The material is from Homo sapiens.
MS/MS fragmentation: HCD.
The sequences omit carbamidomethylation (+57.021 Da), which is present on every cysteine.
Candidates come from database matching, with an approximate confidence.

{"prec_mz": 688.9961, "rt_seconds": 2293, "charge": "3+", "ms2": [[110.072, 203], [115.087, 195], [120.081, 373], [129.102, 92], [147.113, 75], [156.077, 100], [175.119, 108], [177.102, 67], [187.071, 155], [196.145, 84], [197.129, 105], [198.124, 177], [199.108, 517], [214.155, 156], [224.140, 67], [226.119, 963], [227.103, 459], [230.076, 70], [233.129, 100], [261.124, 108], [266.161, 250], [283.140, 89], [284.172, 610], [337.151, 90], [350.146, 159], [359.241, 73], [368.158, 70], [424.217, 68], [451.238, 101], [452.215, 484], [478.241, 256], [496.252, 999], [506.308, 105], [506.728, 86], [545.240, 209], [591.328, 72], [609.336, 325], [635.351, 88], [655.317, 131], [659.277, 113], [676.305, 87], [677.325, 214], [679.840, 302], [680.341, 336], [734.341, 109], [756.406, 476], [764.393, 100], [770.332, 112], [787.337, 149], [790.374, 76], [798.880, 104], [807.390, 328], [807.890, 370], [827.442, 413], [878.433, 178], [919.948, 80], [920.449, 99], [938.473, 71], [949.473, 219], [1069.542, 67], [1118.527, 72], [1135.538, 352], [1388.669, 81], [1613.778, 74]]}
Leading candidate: PEPQPQGFDNQAFLPDHK (near certain, 99%)
Chemical formula: C93H133N25O29 | Error: -1.8 ppm | Explained intensity: 71% | Cleavages seen: 11 of 17 | Observed mass: 2063.966 Da
Assignments: 147.11 (y1); 284.17 (y2); 496.25 (y4); 609.34 (y5); 756.41 (y6); 827.44 (y7); 1069.54 (y9); 1388.67 (y12); 1613.78 (y14); 807.39 (y14++); 919.95 (y16++); 227.10 (b2); 452.22 (b4); 677.33 (b6); 734.34 (b7); 129.10 (y1-H2O); 266.16 (y2-H2O); 478.24 (y4-H2O); 591.33 (y5-H2O); 938.47 (y8-NH3); 798.88 (y14-NH3++); 199.11 (a2); 424.22 (a4); 198.12 (internal-PQ-CO); 226.12 (internal-PQ); 230.08 (internal-DN); 283.14 (internal-PQG); 350.15 (internal-PDH); 545.24 (internal-PQGFD); 655.32 (internal-PQPQGF); 659.28 (internal-PQGFDN); 110.07 (Imm-H); 120.08 (Imm-F); 807.89 (y14++ isotope); 920.45 (y16++ isotope)